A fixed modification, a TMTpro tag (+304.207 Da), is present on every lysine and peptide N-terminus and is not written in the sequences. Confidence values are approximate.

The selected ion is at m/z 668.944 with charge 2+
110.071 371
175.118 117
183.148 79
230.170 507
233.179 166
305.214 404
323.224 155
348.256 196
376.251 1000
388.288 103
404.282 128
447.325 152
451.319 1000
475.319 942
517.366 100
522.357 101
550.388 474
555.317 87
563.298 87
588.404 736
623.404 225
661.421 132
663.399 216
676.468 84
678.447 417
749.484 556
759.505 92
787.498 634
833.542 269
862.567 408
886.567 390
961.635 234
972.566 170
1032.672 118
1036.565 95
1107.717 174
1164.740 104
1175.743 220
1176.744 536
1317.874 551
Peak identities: {"cleaved tag": 305.214, "a1": 348.256, "b1": 376.251, "a2": 447.325, "y1": 451.319, "b2": 475.319, "y2": 550.388, "b3": 588.404, "y3-NH3": 661.421, "y3": 678.447, "y4": 749.484, "a5": 759.505, "b5": 787.498, "y5": 862.567, "b6": 886.567, "y6": 961.635}
Top candidate: AVLAQVK - 99%
Mods: only the fixed ones; Molecular formula: C49[13C]14H111N11[15N]4O15; Matched intensity: 62%; Bond coverage: 6 of 6; Source protein: Laminin subunit alpha-2 (Lama2, Q60675); Organism: Mus musculus; Residues whose order the peaks leave open: none

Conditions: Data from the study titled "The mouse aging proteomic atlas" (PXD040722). Taxon: Mus musculus. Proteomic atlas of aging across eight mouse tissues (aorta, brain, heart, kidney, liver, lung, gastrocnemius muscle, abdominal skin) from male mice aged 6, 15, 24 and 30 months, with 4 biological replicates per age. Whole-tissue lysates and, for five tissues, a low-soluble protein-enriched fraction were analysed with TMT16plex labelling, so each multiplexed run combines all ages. Conditions of this sample: strain: C57BL/6J; genotype: wild type; mixed in run: ages 6, 15, 24 and 30 months. The digest was prepared with trypsin. Which instrument? Orbitrap Fusion Lumos.